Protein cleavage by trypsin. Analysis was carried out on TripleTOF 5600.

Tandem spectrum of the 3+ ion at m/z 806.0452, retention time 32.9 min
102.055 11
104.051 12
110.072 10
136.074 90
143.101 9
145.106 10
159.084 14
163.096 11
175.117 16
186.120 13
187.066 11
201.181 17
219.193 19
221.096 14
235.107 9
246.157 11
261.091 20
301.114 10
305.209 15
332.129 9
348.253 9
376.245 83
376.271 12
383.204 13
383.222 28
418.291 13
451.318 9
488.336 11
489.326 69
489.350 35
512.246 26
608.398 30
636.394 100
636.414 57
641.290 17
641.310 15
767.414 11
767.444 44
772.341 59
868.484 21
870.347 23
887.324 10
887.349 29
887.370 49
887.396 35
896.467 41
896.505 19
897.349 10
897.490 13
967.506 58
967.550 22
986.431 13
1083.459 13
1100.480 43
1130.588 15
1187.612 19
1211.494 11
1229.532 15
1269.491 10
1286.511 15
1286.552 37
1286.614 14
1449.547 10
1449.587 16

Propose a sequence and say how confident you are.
{"[iTRAQ8plex]-ALFMEAYGENVDMEEHAR": 0.99}

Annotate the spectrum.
[(175.117, "y1"), (246.157, "y2"), (383.222, "y3"), (641.310, "y5"), (772.341, "y6"), (887.370, "y7"), (986.431, "y8"), (1100.480, "y9"), (1229.532, "y10"), (1286.552, "y11"), (1449.587, "y12"), (376.245, "b1"), (489.326, "b2"), (636.394, "b3"), (767.444, "b4"), (967.506, "b6"), (1130.588, "b7"), (1187.612, "b8"), (870.347, "y7-NH3"), (1083.459, "y9-NH3"), (1211.494, "y10-H2O"), (1269.491, "y11-NH3"), (348.253, "a1"), (608.398, "a3"), (235.107, "int. AY"), (261.091, "int. ME"), (301.114, "int. GEN"), (332.129, "int. MEA"), (102.055, "immonium E"), (104.051, "immonium M"), (110.072, "immonium H"), (136.074, "immonium Y")]